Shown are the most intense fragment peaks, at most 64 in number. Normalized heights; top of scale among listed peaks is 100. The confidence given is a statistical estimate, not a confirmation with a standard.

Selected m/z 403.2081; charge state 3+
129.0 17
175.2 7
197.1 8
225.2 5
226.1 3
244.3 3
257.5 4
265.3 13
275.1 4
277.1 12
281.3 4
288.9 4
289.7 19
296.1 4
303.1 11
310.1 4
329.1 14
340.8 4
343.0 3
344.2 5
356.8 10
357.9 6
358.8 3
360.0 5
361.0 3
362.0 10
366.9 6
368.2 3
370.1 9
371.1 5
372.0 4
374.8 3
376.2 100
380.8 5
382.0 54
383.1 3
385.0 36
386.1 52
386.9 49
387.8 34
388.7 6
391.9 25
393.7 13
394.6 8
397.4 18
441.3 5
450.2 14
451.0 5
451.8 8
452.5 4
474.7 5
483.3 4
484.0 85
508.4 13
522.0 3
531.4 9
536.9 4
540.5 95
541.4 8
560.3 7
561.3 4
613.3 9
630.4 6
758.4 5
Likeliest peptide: KISEGDKM[Oxidation]AGR - 99%
Modified residues: oxidation on M8
Chemical formula: C48H86N16O18S
Precursor mass error: -0.2 ppm
Explained intensity: 44%
Bonds covered: 8 of 10
Protein: DNA-directed RNA polymerase subunit beta (rpoB, A0A7W0BZG7)
Taxon: Thermaerobacillus caldiproteolyticus
Annotated peaks: {"y1": 175.2, "y5(2+)": 289.7, "y3": 303.1, "b3": 329.1, "y7(2+)": 376.2, "prec-H2O(3+)": 397.4, "y4": 450.2, "y4 13C": 451.0, "y9(2+)": 484.0, "b10-H2O(2+)": 508.4, "y10-H2O(2+)": 531.4, "y10(2+)": 540.5, "b6": 630.4, "b7": 758.4}

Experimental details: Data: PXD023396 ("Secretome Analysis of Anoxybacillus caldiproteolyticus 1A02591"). Sample species: Thermaerobacillus caldiproteolyticus. Conditions of this sample: strain: 1A02591; material: culture supernatant (secretome); medium: casein medium (0.3% casein, 0.2% yeast extract, artificial seawater, pH 7.5); time: 12 h growth at 55°C; extract: TCA/acetone precipitated proteins, trypsin digest; genome: JAEILW000000000. Protease for the digest: trypsin. Instrument: LTQ Orbitrap Elite; fragmentation: CID. Low-resolution MS/MS; allow 0.5 m/z on fragment masses.